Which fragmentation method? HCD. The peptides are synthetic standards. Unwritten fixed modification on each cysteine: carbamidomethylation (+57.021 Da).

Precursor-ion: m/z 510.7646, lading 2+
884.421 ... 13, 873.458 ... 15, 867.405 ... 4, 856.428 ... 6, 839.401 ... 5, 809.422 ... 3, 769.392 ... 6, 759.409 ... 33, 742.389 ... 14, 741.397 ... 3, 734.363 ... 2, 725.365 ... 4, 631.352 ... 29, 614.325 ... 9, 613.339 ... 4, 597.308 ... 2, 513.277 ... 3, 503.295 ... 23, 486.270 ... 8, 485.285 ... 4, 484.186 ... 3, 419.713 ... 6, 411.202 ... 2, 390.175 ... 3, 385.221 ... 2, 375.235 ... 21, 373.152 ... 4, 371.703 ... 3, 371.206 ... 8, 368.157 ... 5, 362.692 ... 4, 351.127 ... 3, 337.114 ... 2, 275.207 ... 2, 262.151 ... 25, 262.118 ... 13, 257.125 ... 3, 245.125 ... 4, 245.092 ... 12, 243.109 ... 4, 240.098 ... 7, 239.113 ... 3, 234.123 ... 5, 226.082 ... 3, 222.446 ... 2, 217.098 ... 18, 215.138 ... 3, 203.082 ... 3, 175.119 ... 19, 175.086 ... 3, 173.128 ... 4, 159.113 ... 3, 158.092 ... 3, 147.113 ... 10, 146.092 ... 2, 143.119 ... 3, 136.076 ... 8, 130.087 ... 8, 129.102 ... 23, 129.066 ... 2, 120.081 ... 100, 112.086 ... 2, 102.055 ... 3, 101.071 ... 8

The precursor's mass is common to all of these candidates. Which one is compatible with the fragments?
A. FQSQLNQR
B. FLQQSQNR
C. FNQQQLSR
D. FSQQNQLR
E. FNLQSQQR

Which one? C, FNQQQLSR. Matched b and y ions: 2 for A, 2 for B, 9 for C, 2 for D and 4 for E.

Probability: 0.99
Peak labels: 175.119 -> y1, 262.151 -> y2, 375.235 -> y3, 503.295 -> y4, 631.352 -> y5, 759.409 -> y6, 873.458 -> y7, 262.118 -> b2, 390.175 -> b3, 158.092 -> y1-NH3, 245.125 -> y2-NH3, 485.285 -> y4-H2O, 486.270 -> y4-NH3, 613.339 -> y5-H2O, 614.325 -> y5-NH3, 741.397 -> y6-H2O, 742.389 -> y6-NH3, 371.206 -> y6-H2O 2+, 856.428 -> y7-NH3, 245.092 -> b2-NH3, 373.152 -> b3-NH3, 234.123 -> a2, 243.109 -> internal NQ, 257.125 -> internal QQ, 101.071 -> imm(Q), 112.086 -> imm(R-NH3), 120.081 -> imm(F)